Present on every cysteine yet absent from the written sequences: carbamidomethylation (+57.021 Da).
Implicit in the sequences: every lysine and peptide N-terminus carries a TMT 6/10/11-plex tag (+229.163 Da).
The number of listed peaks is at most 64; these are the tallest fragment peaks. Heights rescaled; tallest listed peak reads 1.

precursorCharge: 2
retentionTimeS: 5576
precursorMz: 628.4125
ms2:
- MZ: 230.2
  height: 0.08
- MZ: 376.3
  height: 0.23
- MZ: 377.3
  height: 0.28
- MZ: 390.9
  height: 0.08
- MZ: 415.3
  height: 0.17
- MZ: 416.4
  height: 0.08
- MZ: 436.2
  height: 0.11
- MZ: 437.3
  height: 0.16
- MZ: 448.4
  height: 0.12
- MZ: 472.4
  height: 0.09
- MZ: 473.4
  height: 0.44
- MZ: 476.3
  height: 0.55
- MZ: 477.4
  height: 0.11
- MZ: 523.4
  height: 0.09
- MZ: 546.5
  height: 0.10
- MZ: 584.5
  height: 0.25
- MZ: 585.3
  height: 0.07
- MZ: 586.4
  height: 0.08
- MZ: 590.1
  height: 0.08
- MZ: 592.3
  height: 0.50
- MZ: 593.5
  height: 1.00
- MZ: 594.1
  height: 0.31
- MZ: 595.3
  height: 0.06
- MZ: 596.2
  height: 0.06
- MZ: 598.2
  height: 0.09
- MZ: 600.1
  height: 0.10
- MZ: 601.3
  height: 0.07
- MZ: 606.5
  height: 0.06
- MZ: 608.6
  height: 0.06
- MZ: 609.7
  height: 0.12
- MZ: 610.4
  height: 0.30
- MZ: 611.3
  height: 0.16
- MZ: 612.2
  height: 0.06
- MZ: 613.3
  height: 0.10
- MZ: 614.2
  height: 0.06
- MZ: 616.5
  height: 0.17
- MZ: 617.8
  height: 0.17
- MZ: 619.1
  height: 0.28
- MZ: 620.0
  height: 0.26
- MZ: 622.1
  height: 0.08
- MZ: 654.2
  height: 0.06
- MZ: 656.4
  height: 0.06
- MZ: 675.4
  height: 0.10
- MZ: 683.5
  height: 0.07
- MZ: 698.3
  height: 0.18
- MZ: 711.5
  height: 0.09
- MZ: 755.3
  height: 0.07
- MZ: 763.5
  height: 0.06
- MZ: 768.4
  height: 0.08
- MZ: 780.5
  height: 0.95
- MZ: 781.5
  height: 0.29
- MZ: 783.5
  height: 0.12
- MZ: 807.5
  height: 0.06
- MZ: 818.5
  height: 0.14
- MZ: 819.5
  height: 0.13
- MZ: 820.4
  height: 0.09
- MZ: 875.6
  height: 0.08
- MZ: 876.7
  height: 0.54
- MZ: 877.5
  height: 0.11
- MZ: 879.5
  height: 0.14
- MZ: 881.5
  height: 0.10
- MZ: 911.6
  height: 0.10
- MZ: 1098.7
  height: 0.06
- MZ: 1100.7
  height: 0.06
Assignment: FVPPIPK (prob. 99%)
Modifications: only the fixed ones | Formula: C57[13C]8H104N10[15N]2O12 | Calculated monoisotopic mass: 1254.8106 Da | Precursor mass error: -0.1 ppm | Matched intensity: 32% | Protein's organism: Homo sapiens | Neutral mass: 1254.810 Da | Order not shown by the fragments: none
Explained peaks: y1 = 376.3, y2 = 473.4, y3 = 586.4, y4 = 683.5, y5 = 780.5, y5²⁺ = 390.9, y6 = 879.5, b1 = 377.3, b2 = 476.3, b5 = 783.5, y5-NH3 = 763.5, a2 = 448.4, b2 iso1 = 477.4, y5 iso1 = 781.5

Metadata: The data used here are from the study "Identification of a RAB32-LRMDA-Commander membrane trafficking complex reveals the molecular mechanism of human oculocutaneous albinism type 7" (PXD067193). The analysed material came from Homo sapiens. Proteins were subjected to digestion with trypsin. The method of fragmentation was CID. The fragment scans are low resolution (about ±0.5 m/z).